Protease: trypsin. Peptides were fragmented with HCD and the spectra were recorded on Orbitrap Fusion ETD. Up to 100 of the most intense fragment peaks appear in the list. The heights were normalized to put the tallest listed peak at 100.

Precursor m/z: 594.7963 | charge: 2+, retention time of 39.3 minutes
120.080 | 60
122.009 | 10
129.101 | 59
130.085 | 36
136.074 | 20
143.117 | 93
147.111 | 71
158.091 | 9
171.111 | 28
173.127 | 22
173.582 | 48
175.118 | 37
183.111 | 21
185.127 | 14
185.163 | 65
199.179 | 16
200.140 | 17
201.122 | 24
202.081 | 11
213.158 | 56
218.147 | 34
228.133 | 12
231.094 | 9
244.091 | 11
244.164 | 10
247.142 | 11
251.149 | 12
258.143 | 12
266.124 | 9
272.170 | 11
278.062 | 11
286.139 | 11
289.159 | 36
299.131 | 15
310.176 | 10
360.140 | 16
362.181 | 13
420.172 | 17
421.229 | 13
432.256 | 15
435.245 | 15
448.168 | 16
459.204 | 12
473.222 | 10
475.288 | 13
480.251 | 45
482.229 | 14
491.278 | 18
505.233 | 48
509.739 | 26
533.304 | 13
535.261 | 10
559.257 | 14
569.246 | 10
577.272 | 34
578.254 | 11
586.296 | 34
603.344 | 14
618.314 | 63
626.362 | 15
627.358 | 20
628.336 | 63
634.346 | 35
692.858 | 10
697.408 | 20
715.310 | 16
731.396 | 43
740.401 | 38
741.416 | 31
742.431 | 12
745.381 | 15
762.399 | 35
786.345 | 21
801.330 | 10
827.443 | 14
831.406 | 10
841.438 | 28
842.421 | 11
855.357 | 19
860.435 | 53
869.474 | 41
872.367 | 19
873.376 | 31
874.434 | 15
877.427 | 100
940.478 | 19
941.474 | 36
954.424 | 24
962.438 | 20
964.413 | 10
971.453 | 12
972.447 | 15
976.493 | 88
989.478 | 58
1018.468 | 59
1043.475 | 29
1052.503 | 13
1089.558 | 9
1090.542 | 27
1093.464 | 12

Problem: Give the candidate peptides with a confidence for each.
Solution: GLC[Methylthio]GAIHSSVAK [99%]

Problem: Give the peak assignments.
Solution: 129.10 y1-H2O | 130.09 y1-NH3 | 143.12 a2 | 147.11 y1 | 171.11 b2 | 200.14 y2-H2O | 201.12 y2-NH3 | 218.15 y2 | 258.14 SVA internal | 278.06 C[Methylthio]GA internal | 420.17 a5 | 435.25 y9++ | 448.17 b5 | 491.28 y5 | 509.74 y10++ | 628.34 y6 | 741.42 y7 | 869.47 y9 | 872.37 b9 | 1018.47 y10

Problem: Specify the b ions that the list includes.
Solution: b2, b5 and b9.

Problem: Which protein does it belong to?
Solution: ATP synthase F(1) complex subunit gamma, mitochondrial (Atp5f1c, Q91VR2), residues 101 to 112.

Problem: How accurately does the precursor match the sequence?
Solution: With a calculated m/z of 594.7968, the error comes to -0.9 ppm.